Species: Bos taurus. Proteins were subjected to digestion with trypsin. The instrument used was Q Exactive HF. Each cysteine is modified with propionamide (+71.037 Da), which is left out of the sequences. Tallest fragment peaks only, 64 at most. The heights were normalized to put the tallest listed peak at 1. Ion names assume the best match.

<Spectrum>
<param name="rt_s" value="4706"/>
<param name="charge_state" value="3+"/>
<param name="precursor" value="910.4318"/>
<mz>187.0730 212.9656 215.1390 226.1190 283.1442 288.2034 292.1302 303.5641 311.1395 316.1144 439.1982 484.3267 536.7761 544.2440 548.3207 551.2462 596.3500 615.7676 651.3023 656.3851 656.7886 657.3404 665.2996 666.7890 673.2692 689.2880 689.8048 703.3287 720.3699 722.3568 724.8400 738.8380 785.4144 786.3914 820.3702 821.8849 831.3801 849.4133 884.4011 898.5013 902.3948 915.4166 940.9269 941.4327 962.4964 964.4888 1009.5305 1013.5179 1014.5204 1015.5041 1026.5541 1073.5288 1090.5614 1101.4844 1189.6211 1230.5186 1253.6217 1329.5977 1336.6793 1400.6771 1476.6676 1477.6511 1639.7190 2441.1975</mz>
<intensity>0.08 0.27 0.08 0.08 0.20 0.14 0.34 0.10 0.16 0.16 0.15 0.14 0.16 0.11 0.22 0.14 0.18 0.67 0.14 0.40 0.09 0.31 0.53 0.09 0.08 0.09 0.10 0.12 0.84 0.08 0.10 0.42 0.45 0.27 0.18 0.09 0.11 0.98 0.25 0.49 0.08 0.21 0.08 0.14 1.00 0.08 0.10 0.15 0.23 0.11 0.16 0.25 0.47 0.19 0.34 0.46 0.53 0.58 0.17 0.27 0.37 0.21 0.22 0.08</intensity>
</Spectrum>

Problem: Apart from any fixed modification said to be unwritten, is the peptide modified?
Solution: Yes, list oxidation on M19.

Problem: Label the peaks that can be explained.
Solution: {"288.2034": "y2", "548.3207": "y4", "720.3699": "y6", "849.4133": "y7", "962.4964": "y8", "1090.5614": "y9", "1253.6217": "y10", "1400.6771": "y11", "544.2440": "b4", "657.3404": "b5", "786.3914": "b6", "915.4166": "b7", "1101.4844": "b9", "551.2462": "b9++", "1230.5186": "b10", "615.7676": "b10++", "1329.5977": "b11", "665.2996": "b11++", "1476.6676": "b12", "738.8380": "b12++", "1639.7190": "b13", "820.3702": "b13++", "884.4011": "b14++", "940.9269": "b15++", "484.3267": "y4-CH4SO", "785.4144": "y7-CH4SO", "898.5013": "y8-CH4SO", "1026.5541": "y9-CH4SO", "1073.5288": "y9-NH3", "536.7761": "y9-H2O++", "1189.6211": "y10-CH4SO", "226.1190": "b2-H2O", "656.7886": "b11-NH3++", "187.0730": "int EG", "283.1442": "int FY-CO", "292.1302": "int YQ", "311.1395": "int FY", "316.1144": "int EEG", "439.1982": "int FYQ", "941.4327": "b15++ isotope"}

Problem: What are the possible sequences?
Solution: {"KDYHIEEGEEVFYQLEGDM[+15.9949]LLR": "99%"}

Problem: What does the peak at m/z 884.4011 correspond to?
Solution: Ion b14++ is the peak at m/z 884.4011: the first 14 residues (KDYHIEEGEEVFYQ), charge 2+.

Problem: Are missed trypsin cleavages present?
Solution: The missed-cleavage count is 1, with no cut after K1.